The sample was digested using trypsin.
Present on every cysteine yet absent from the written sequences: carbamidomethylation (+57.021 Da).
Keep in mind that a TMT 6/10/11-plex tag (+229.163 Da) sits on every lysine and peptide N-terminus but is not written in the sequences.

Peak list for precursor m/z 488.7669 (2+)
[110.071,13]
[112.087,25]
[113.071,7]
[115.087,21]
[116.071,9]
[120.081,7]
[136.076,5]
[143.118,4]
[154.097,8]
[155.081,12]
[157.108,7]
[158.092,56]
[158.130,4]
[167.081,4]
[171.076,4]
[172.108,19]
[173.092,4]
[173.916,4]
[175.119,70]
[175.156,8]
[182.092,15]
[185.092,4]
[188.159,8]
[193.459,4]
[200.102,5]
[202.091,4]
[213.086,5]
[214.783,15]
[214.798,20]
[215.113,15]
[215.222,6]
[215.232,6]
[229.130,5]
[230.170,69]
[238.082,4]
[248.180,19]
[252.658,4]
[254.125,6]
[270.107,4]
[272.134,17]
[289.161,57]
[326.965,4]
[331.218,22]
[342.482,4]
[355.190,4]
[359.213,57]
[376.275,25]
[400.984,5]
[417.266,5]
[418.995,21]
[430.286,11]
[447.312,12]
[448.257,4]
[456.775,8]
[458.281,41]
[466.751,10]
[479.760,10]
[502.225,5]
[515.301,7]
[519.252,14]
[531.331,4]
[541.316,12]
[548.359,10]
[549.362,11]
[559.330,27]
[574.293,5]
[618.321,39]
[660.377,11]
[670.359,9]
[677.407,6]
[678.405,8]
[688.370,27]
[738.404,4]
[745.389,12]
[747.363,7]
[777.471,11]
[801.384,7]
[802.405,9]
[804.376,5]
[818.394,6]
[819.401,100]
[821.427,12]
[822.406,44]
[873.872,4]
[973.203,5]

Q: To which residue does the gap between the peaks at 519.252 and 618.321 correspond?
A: Gap: 99.069 | Match: valine (V) | Residue mass: 99.068

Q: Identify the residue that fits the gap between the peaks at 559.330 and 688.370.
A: Observed 129.040, residue mass 129.043, matched to glutamate (E).

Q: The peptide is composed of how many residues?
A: 7 residues in total.

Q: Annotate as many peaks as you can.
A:
- 112.087: imm R-NH3
- 157.108: y1-H2O
- 158.092: y1-NH3
- 175.119: y1
- 215.113: y2-NH3
- 230.170: tag ion
- 272.134: y3-NH3
- 289.161: y3
- 331.218: a1
- 359.213: b1
- 430.286: a2
- 458.281: b2
- 479.760: p-H2O^2
- 502.225: y5-NH3
- 519.252: y5
- 531.331: a3
- 541.316: b3-H2O
- 559.330: b3
- 618.321: y6
- 660.377: a4
- 670.359: b4-H2O
- 688.370: b4
- 745.389: b5

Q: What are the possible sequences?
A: EVTEGGR
P(correct): 98%
Lower-ranked matches: none

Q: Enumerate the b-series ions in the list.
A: b1, b2, b3, b4 and b5.

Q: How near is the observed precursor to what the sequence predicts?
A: The m/z calculates to 488.7667, so the error is +0.4 ppm.

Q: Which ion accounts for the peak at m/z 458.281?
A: At m/z 458.281 the ion is b2, which denotes the first 2 residues (EV), charge 1+.